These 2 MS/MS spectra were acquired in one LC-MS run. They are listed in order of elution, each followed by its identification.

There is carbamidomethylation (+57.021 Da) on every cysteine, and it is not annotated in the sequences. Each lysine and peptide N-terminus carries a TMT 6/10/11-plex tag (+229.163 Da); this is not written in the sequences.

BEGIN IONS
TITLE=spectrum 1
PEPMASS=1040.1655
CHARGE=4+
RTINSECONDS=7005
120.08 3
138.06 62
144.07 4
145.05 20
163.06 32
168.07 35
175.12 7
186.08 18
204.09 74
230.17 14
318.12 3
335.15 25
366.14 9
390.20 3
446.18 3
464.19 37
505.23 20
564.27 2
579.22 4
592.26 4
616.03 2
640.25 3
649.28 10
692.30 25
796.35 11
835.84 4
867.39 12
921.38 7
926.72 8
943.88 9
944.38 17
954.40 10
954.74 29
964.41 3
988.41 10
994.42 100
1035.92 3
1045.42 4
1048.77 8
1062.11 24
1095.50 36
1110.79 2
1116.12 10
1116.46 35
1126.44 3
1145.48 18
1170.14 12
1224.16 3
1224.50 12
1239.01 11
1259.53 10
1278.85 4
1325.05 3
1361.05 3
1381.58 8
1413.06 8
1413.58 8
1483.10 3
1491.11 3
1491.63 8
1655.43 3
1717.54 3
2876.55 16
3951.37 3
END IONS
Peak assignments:
y1: 175.12
y2: 335.15
y3: 464.19
y4: 579.22
y5: 692.30
b1: 390.20
b2: 505.23
b3: 592.26
b4: 649.28
b5: 796.35
b6: 867.39
b8: 1095.50
y2-NH3: 318.12
y3-H2O: 446.18
a3: 564.27
HexNAc fragment: 138.06
HexNAc fragment: 144.07
HexNAc-2H2O: 168.07
HexNAc-H2O: 186.08
HexNAc: 204.09
HexHexNAc: 366.14
Y0³⁺: 926.72
Y1³⁺: 994.42
Y2³⁺: 1062.11
Y3³⁺: 1116.12
Y4³⁺: 1170.14
Y5³⁺: 1224.16
imm F: 120.08
intact tag: 230.17
Y3³⁺ 13C: 1116.46
Y5³⁺ 13C: 1224.50
Call: CDSGFALDSEERN[+1378.4757]CTDIDECR as its M+1 isotope
Certainty: 90%
Close rivals: none found
Monoisotopic mass: 4155.6287 Da
Backbone bonds with an ion: 12 of 20
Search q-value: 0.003
Source protein: Fibrillin-1 (FBN1, P35555)
Organism: Homo sapiens
Neutral mass: 4156.633 Da (M+1 peak)

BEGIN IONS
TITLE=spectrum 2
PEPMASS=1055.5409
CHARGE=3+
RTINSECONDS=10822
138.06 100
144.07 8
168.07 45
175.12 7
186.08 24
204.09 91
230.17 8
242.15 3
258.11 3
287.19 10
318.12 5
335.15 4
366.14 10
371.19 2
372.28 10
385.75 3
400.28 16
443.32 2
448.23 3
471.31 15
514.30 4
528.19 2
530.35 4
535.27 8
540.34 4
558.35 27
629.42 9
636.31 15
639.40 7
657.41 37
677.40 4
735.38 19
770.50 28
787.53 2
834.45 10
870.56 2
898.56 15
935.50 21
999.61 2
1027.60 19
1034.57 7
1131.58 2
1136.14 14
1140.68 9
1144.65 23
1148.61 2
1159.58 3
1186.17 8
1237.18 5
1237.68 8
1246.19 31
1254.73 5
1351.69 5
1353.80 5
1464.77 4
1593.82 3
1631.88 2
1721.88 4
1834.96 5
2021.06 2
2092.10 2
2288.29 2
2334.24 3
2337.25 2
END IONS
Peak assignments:
y1: 175.12
y2: 335.15
y3: 448.23
y4: 535.27
y5: 636.31
y6: 735.38
y7: 834.45
y8: 935.50
y9: 1034.57
y10: 1148.61
y14: 1631.88
b1: 287.19
b2: 400.28
b3: 471.31
b4: 558.35
b5: 657.41
b6: 770.50
b7: 898.56
b8: 1027.60
b9: 1140.68
b10: 1254.73
b11: 1353.80
y2-NH3: 318.12
y10-NH3: 1131.58
b4-H2O: 540.34
b5-H2O: 639.40
a2: 372.28
a3: 443.32
a4: 530.35
a5: 629.42
a7: 870.56
a8: 999.61
HexNAc fragment: 138.06
HexNAc fragment: 144.07
HexNAc-2H2O: 168.07
HexNAc-H2O: 186.08
HexNAc: 204.09
HexHexNAc: 366.14
Hex2HexNAc: 528.19
Y0²⁺: 1144.65
Y1²⁺: 1246.19
Y0: 2288.29
internal LQ: 242.15
internal QE: 258.11
internal LQE: 371.19
intact tag: 230.17
Call: GIASVLQELNVTVVTSLCR plus an N-glycan near 876 Da; its composition is open
Certainty: 90%
Close rivals: none found
Neutral mass: 3163.601 Da

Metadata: Biological source: Homo sapiens. Experimental condition: material: lung tissue; clinical group: never-smoker lung adenocarcinoma without EGFR or ALK alteration; extract: tryptic peptides, high-pH reversed-phase fraction, global proteome; fraction: 22. Protein cleavage by trypsin. The fragmentation method was HCD, and the measurements were made on Q Exactive.